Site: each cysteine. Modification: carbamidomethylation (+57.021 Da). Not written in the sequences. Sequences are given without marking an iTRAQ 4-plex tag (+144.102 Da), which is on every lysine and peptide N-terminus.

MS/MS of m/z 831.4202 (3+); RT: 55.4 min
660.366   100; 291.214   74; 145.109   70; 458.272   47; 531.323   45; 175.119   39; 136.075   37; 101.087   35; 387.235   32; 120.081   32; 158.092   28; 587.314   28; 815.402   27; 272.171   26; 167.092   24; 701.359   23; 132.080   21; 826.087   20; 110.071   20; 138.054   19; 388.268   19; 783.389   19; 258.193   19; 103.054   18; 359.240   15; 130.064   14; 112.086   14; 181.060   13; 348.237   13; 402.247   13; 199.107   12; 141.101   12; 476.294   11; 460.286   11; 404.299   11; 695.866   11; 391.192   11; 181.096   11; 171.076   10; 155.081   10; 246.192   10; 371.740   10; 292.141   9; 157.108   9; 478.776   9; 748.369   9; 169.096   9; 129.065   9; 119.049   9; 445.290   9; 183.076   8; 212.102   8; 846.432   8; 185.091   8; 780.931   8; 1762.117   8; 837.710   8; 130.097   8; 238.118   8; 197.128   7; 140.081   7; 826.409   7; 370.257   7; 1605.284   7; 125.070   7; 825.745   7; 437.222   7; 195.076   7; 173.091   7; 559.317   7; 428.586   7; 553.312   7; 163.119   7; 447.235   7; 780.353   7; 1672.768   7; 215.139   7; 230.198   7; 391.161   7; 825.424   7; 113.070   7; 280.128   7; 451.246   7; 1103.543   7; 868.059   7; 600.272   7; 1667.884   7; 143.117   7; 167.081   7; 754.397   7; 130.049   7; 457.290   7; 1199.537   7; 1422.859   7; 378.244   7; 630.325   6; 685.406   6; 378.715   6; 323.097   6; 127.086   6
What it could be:
- LEAENNLAAYRQEADEATLAR [0.99]
Calculated monoisotopic mass: 2491.2425 Da
Share of listed intensity explained: 40%
Cleavages seen: 13 of 20
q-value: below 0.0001
Source protein: Glial fibrillary acidic protein (GFAP, P14136)
Observed mass: 2491.239 Da
Residues the ladder does not order: L7-Y10, R11-E13, A14-D15, L19-A20
Marked peaks: 112.086 -> Imm-R-NH3, 136.075 -> Imm-Y, 145.109 -> cleaved tag, 157.108 -> y(1)-H2O, 158.092 -> y(1)-NH3, 175.119 -> y(1), 230.198 -> a(1), 258.193 -> b(1), 359.240 -> y(3), 387.235 -> b(2), 458.272 -> b(3), 460.286 -> y(4), 531.323 -> y(5), 559.317 -> a(4), 587.314 -> b(4), 630.325 -> y(11) 2+, 660.366 -> y(6), 701.359 -> b(5), 815.402 -> b(6), 825.424 -> parent-H2O 3+, 825.745 -> parent-NH3 3+, 846.432 -> y(8)

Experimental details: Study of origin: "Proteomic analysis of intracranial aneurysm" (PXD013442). The sample material stems from Homo sapiens. Recorded for this sample: material: brain vessel tissue; groups in itraq mix: control and three intracranial aneurysm subgroups (pooled). The protein sample was treated with trypsin for digestion. Instrument used: LTQ Orbitrap. Fragmentation used: HCD.